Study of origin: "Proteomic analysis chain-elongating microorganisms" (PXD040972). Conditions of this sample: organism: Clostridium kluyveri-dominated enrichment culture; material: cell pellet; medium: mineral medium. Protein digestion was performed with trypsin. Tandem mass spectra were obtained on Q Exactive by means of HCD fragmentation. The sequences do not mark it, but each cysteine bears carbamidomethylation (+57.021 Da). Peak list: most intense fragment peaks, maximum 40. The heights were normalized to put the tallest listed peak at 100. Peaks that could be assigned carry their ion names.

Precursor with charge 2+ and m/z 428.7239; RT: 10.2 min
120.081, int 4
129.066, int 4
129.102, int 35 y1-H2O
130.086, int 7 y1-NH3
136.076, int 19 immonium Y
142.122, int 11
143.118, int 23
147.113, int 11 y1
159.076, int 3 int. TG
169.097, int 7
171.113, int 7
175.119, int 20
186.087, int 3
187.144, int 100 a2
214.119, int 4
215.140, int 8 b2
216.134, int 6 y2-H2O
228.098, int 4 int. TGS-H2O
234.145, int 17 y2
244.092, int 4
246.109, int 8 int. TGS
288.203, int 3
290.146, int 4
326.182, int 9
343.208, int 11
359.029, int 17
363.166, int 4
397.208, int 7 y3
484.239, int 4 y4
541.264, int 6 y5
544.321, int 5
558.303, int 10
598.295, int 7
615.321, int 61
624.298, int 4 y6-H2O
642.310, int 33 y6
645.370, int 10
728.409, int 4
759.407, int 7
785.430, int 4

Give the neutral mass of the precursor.
The expression (m/z − 1.00728) × 2 evaluates to 855.433 Da.

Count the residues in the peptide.
The peptide has 8 residues.

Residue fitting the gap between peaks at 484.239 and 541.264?
Between the peaks lies a gap of 57.025, matching glycine (G), for which the residue mass is 57.021.

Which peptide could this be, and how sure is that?
TITGSYSK
ID confidence: very high

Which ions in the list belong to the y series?
y1, y2, y3, y4, y5 and y6.

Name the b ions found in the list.
b2.

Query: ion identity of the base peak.
At m/z 187.144: a2, corresponding to the first 2 residues (TI), charge 1+, minus CO.

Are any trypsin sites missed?
No missed cleavages.